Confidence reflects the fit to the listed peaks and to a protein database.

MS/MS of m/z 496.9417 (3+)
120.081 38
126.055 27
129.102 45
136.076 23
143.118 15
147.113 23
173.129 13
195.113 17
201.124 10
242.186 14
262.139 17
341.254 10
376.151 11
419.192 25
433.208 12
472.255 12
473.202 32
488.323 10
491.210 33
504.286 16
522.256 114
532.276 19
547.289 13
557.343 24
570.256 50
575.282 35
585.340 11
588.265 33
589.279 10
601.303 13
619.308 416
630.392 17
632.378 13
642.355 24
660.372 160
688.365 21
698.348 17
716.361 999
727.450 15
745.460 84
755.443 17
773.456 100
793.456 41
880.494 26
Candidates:
1. LKVFDGIPPPYDK [very high, 99%]
PTMs: none
Theoretical neutral mass: 1487.8024 Da
Intensity explained: 87%
Cleavages seen: 10 of 12
Residues whose order the peaks leave open: D5-G6, P10-Y11
Ions assigned:
* 147.113 = y1
* 262.139 = y2
* 522.256 = y4
* 619.308 = y5
* 716.361 = y6
* 688.365 = y12^2+
* 242.186 = b2
* 341.254 = b3
* 488.323 = b4
* 660.372 = b6
* 773.456 = b7
* 129.102 = y1-H2O
* 601.303 = y5-H2O
* 698.348 = y6-H2O
* 585.340 = b5-H2O
* 642.355 = b6-H2O
* 755.443 = b7-H2O
* 632.378 = a6
* 745.460 = a7
* 195.113 = internal PP
* 376.151 = internal PYD
* 419.192 = internal VFDG
* 433.208 = internal FDGI
* 473.202 = internal PPYD
* 570.256 = internal PPPYD
* 120.081 = F immonium
* 136.076 = Y immonium

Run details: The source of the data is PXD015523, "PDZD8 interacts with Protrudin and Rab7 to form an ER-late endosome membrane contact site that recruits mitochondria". Species sampled: Homo sapiens. Recorded for this sample: strain: HCT116; material: cells; treatment: DSP crosslinking; extract: immunoprecipitation, on-bead tryptic digest. Proteolytic enzyme: trypsin. These spectra were measured on Q Exactive Plus. Fragment peaks have been charge-reduced to 1+ wherever their charge could be determined.